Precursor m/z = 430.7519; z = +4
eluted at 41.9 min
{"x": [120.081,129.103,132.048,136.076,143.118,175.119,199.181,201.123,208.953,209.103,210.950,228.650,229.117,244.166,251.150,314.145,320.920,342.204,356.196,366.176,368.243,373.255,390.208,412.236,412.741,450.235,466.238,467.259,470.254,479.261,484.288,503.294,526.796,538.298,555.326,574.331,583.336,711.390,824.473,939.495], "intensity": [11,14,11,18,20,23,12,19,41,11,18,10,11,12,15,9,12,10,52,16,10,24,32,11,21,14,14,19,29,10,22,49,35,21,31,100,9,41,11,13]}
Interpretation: KLNQALLDLHALGSAR
Probability correct: 0.99
Other candidates: none in contention
Formula: C75H130N24O22
Explained intensity: 71%
Organism: Homo sapiens
Precursor neutral mass: 1718.978 Da
Residues whose order the peaks leave open: K1-Q4, G13-A15
Matched peaks:
175.119	y1 +R
390.208	y4 +GSA
503.294	y5 +L
574.331	y6 +A
711.390	y7 +H
356.196	y7++
824.473	y8 +L
412.741	y8++
939.495	y9 +D
470.254	y9++
526.796	y10++ +L
583.336	y11++ +L
484.288	b4
555.326	b5 +A
467.259	b4-NH3
538.298	b5-NH3
201.123	int LD-CO
209.103	int HA
229.117	int LD
251.150	int LH
314.145	int NQA
342.204	int LLD
366.176	int DLH
479.261	int LDLH

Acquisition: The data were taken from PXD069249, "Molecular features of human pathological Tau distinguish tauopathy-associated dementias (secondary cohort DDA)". Taxonomy: Homo sapiens. Protein cleavage by trypsin. Data were collected with HCD fragmentation on Q Exactive HF.